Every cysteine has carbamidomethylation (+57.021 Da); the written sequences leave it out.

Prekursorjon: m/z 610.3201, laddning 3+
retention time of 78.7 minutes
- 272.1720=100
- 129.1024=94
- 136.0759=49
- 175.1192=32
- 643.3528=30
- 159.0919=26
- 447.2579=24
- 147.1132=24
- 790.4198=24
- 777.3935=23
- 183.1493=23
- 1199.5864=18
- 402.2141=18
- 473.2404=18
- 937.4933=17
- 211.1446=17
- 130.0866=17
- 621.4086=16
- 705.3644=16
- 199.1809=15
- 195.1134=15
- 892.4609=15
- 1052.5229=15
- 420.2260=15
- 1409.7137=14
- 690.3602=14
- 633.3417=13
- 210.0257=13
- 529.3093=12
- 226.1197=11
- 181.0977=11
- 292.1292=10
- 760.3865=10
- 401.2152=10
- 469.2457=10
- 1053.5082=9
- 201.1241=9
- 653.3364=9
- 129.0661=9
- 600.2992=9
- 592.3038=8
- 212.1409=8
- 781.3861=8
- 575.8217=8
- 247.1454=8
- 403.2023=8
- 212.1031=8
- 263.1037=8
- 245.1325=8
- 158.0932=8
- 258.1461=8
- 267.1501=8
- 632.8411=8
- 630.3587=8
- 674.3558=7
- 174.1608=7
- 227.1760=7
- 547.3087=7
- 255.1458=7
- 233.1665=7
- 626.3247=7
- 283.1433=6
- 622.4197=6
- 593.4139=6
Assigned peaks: 175.1192 [y1]; 272.1720 [y2]; 401.2152 [y3]; 529.3093 [y4]; 643.3528 [y5]; 790.4198 [y6]; 937.4933 [y7]; 469.2457 [y7^2]; 1052.5229 [y8]; 1199.5864 [y9]; 600.2992 [y9^2]; 1409.7137 [y11]; 705.3644 [y11^2]; 420.2260 [b3]; 630.3587 [b5]; 892.4609 [b7]; 158.0932 [y1-NH3]; 255.1458 [y2-NH3]; 626.3247 [y5-NH3]; 760.3865 [y12-H2O^2]; 402.2141 [b3-H2O]; 403.2023 [b3-NH3]; 183.1493 [int. PL-CO]; 211.1446 [int. PL]; 226.1197 [int. QP]; 258.1461 [int. KE]; 263.1037 [int. FD]; 292.1292 [int. YQ]; 473.2404 [int. PLFD]; 136.0759 [immonium Y]
Putative peptide: KYQPLFDFFNKEPR (prob. 0.99)
Modified residues: none; Monoisotopic mass: 1827.9308 Da; Mass error: +4.2 ppm; Matched intensity: 54%; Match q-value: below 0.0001; Observed mass: 1827.938 Da; Residues whose order the peaks leave open: K1-Q3, P4-L5

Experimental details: Sample species: Toxoplasma gondii RH. The study looks for proteins that interact with the Toxoplasma gondii guanylate cyclase (GC) complex using BioID proximity labeling. Tachyzoites expressing endogenously tagged GC-BirA-3HA and parental untagged tachyzoites were labeled with biotin, and biotinylated proteins were captured on streptavidin beads and identified by LC-MS/MS, with two biological replicates per line. Tachyzoites grown in HFF with 160 µM biotin for 18 h, lysed in RIPA; streptavidin magnetic bead capture, stringent washes, on-bead trypsin digestion; nanoLC-MS/MS on CSH C18 (2 h gradient), Q Exactive HF. Recorded for this sample: strain: RH; material: tachyzoites (purified from human foreskin fibroblasts); treatment: biotin 160 µM; time: 18 h; medium: D10 medium on human foreskin fibroblasts; extract: streptavidin pull-down of biotinylated proteins, on-bead trypsin digest. The digestion used trypsin.